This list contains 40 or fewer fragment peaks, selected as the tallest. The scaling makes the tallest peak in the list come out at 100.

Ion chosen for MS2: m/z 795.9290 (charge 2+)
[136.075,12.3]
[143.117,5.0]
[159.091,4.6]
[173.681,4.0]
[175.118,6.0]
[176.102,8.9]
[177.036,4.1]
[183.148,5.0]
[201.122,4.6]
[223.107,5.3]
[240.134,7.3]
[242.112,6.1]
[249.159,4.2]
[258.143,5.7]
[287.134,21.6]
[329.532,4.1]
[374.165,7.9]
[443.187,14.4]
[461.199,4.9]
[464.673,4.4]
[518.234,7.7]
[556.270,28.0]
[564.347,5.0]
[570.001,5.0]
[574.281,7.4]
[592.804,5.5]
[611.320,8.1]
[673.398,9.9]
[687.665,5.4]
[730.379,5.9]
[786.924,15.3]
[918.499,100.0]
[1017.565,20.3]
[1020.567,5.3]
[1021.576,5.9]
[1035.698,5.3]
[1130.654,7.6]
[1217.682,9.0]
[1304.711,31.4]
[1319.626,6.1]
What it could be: {"[+57.0215]-TQSSLVPALTDFVR": "35%"}
Identified fragments: 175.118: y1, 918.499: y8, 1017.565: y9, 1130.654: y10, 1217.682: y11, 1304.711: y12, 287.134: b2, 374.165: b3, 461.199: b4, 574.281: b5, 443.187: b4-H2O, 556.270: b5-H2O, 786.924: precursor-H2O++, 201.122: internal-SL

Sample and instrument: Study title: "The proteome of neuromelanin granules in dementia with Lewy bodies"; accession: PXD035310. Sample origin: Homo sapiens. Protease used: trypsin. Setup: Orbitrap Fusion Lumos, HCD.